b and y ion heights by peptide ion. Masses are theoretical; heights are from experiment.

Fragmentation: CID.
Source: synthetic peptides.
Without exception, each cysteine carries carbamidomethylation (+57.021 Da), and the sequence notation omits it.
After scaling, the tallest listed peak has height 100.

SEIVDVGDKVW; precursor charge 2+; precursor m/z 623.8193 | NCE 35
205.097 / 23 [y1],
217.082 / 4 [b2],
304.166 / 3 [y2],
330.166 / 9 [b3],
352.192 / 1 [y6++],
429.234 / 7 [b4],
432.261 / 2 [y3],
459.240 / 1 [y8++],
472.240 / 1 [b9++],
515.782 / 3 [y9++],
521.774 / 6 [b10++],
544.261 / 7 [b5],
547.287 / 4 [y4],
580.303 / 1 [y10++],
604.309 / 24 [y5],
643.330 / 11 [b6],
700.351 / 3 [b7],
703.377 / 8 [y6],
815.378 / 2 [b8],
818.404 / 17 [y7],
917.473 / 9 [y8],
943.473 / 14 [b9],
1030.557 / 4 [y9],
1042.542 / 100 [b10],
1159.599 / 1 [y10]

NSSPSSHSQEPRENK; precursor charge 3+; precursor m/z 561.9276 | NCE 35
195.603 / 2 [y3++],
202.082 / 7 [b2],
261.156 / 5 [y2],
289.114 / 3 [b3],
322.180 / 7 [y5++],
349.149 / 1 [b7++],
386.167 / 1 [b4],
386.701 / 1 [y6++],
390.198 / 1 [y3],
450.730 / 1 [y7++],
473.199 / 1 [b5],
494.246 / 3 [y8++],
546.299 / 24 [y4],
569.742 / 4 [b11++],
606.292 / 4 [y10++],
643.352 / 9 [y5],
647.792 / 7 [b12++],
649.808 / 5 [y11++],
697.290 / 4 [b7],
698.334 / 100 [y12++],
712.313 / 10 [b13++],
741.850 / 58 [y13++],
769.335 / 6 [b14++],
772.395 / 1 [y6],
784.322 / 1 [b8],
785.366 / 8 [y14++],
900.453 / 1 [y7],
1041.423 / 1 [b10]

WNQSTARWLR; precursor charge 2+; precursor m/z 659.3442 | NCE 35
288.203 / 6 [y2],
301.130 / 15 [b2],
351.214 / 3 [y5++],
401.738 / 5 [y6++],
422.707 / 3 [b7++],
429.188 / 5 [b3],
445.254 / 6 [y7++],
474.282 / 43 [y3],
509.283 / 31 [y8++],
515.746 / 2 [b8++],
516.220 / 5 [b4],
566.305 / 28 [y9++],
572.288 / 13 [b9++],
617.268 / 12 [b5],
701.421 / 6 [y5],
802.468 / 8 [y6],
844.406 / 33 [b7],
889.500 / 10 [y7],
1017.559 / 4 [y8],
1030.485 / 17 [b8],
1131.602 / 3 [y9],
1143.569 / 100 [b9]

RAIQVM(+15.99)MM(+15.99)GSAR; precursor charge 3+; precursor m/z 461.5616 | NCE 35
167.098 / 2 [y3++],
171.118 / 2 [b3++],
175.119 / 4 [y1],
228.146 / 3 [b2],
235.148 / 9 [b4++],
246.156 / 4 [y2],
269.126 / 9 [y5++],
284.682 / 12 [b5++],
333.188 / 8 [y3],
334.646 / 33 [y6++],
341.230 / 17 [b3],
358.200 / 100 [b6++],
390.210 / 67 [y4],
423.720 / 30 [b7++],
469.288 / 35 [b4],
497.238 / 61 [b8++],
521.728 / 10 [y9++],
525.748 / 14 [b9++],
537.245 / 46 [y5],
568.357 / 46 [b5],
569.264 / 20 [b10++],
578.270 / 5 [y10++],
604.783 / 8 [b11++],
613.788 / 2 [y11++],
668.285 / 82 [y6],
715.392 / 32 [b6],
815.321 / 22 [y7],
846.432 / 7 [b7],
914.389 / 2 [y8],
993.468 / 1 [b8],
1050.489 / 1 [b9]

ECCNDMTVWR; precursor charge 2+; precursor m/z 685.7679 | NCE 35
290.081 / 4 [b2],
361.198 / 100 [y2],
450.111 / 4 [b3],
460.267 / 53 [y3],
461.216 / 8 [y7++],
541.231 / 23 [y8++],
561.314 / 78 [y4],
564.154 / 33 [b4],
621.247 / 55 [y9++],
679.181 / 12 [b5],
692.355 / 28 [y5],
807.382 / 18 [y6],
810.221 / 10 [b6],
911.269 / 22 [b7],
921.425 / 23 [y7],
1010.338 / 25 [b8],
1081.455 / 19 [y8],
1196.417 / 12 [b9],
1241.486 / 2 [y9]

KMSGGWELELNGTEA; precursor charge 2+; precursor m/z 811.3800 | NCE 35
260.143 / 2 [b2],
320.145 / 2 [y3],
347.175 / 2 [b3],
377.167 / 4 [y4],
404.196 / 1 [b4],
445.215 / 1 [b8++],
461.218 / 2 [b5],
491.210 / 13 [y5],
566.279 / 3 [b10++],
604.294 / 21 [y6],
623.300 / 8 [b11++],
647.297 / 20 [b6],
651.811 / 5 [b12++],
702.335 / 19 [b13++],
733.336 / 24 [y7],
766.856 / 100 [b14++],
776.340 / 62 [b7],
846.420 / 15 [y8],
889.424 / 47 [b8],
975.463 / 9 [y9],
1018.466 / 50 [b9],
1131.550 / 46 [b10],
1161.542 / 4 [y10],
1218.564 / 3 [y11],
1245.593 / 27 [b11],
1275.585 / 5 [y12],
1302.615 / 6 [b12],
1362.617 / 6 [y13],
1403.662 / 23 [b13],
1493.658 / 16 [y14]

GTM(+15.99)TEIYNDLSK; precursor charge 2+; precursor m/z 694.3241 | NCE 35
234.145 / 7 [y2],
306.112 / 4 [b3],
347.229 / 6 [y3],
370.185 / 1 [y6++],
407.159 / 5 [b4],
462.256 / 12 [y4],
491.248 / 2 [y8++],
536.202 / 24 [b5],
576.299 / 33 [y5],
615.290 / 25 [y10++],
649.286 / 27 [b6],
739.362 / 97 [y6],
812.349 / 14 [b7],
852.446 / 100 [y7],
926.392 / 5 [b8],
981.489 / 25 [y8],
1041.419 / 4 [b9],
1082.536 / 34 [y9],
1154.503 / 10 [b10],
1229.572 / 2 [y10],
1241.535 / 5 [b11]

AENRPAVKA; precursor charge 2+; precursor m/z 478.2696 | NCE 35
194.631 / 1 [y4++],
201.087 / 8 [b2],
218.150 / 16 [y2],
236.119 / 1 [b4++],
243.158 / 1 [y5++],
284.646 / 1 [b5++],
315.130 / 1 [b3],
317.218 / 4 [y3],
320.164 / 1 [b6++],
369.698 / 5 [b7++],
378.230 / 32 [y7++],
388.255 / 1 [y4],
433.746 / 21 [b8++],
442.751 / 33 [y8++],
471.231 / 9 [b4],
485.308 / 3 [y5],
568.284 / 1 [b5],
639.321 / 7 [b6],
641.409 / 2 [y6],
738.389 / 100 [b7],
755.452 / 7 [y7],
866.484 / 1 [b8],
884.495 / 1 [y8]

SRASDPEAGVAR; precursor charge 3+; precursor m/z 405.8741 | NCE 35
122.574 / 1 [b2++],
158.092 / 3 [b3++],
173.116 / 2 [y3++],
175.119 / 15 [y1],
201.608 / 2 [b4++],
201.627 / 2 [y4++],
237.145 / 39 [y5++],
244.140 / 2 [b2],
246.156 / 16 [y2],
259.122 / 3 [b5++],
301.666 / 2 [y6++],
307.648 / 21 [b6++],
315.178 / 2 [b3],
345.224 / 24 [y3],
350.193 / 36 [y7++],
372.170 / 100 [b7++],
402.210 / 37 [b4],
402.246 / 37 [y4],
436.199 / 26 [b9++],
473.283 / 98 [y5],
485.733 / 29 [b10++],
486.741 / 57 [y10++],
517.237 / 49 [b5],
521.252 / 7 [b11++],
564.791 / 1 [y11++],
602.326 / 2 [y6],
614.289 / 4 [b6],
699.378 / 2 [y7],
743.332 / 25 [b7],
814.369 / 1 [b8],
814.405 / 1 [y8],
871.390 / 1 [b9],
972.474 / 1 [y10]

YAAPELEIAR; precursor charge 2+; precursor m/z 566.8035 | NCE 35
175.119 / 1 [y1],
235.108 / 36 [b2],
246.156 / 2 [y2],
301.187 / 1 [y5++],
306.145 / 29 [b3],
359.240 / 3 [y3],
365.708 / 1 [y6++],
403.198 / 1 [b4],
414.235 / 47 [y7++],
449.753 / 57 [y8++],
485.272 / 1 [y9++],
488.283 / 6 [y4],
532.240 / 2 [b5],
601.367 / 5 [y5],
645.324 / 3 [b6],
730.409 / 4 [y6],
774.367 / 2 [b7],
827.462 / 100 [y7],
887.451 / 2 [b8],
898.499 / 31 [y8],
958.488 / 2 [b9],
969.536 / 3 [y9]

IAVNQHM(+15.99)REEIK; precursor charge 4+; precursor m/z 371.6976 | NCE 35
147.113 / 1 [y1],
185.128 / 5 [b2],
195.123 / 1 [y3++],
225.466 / 1 [y5+++],
260.197 / 5 [y2],
274.478 / 1 [y6+++],
284.197 / 1 [b3],
320.164 / 1 [y7+++],
322.836 / 1 [b8+++],
332.182 / 1 [b6++],
337.695 / 1 [y5++],
362.850 / 1 [y8+++],
365.850 / 1 [b9+++],
389.239 / 1 [y3],
398.240 / 1 [b4],
400.865 / 2 [y9+++],
405.700 / 1 [b7++],
408.865 / 3 [b10+++],
411.213 / 1 [y6++],
433.887 / 75 [y10+++],
457.566 / 100 [y11+++],
479.742 / 2 [y7++],
483.751 / 1 [b8++],
518.282 / 1 [y4],
526.298 / 1 [b5],
543.772 / 1 [y8++],
548.272 / 1 [b9++],
600.793 / 10 [y9++],
612.793 / 2 [b10++],
650.327 / 1 [y10++],
663.357 / 1 [b6],
669.335 / 1 [b11++],
958.477 / 1 [y7]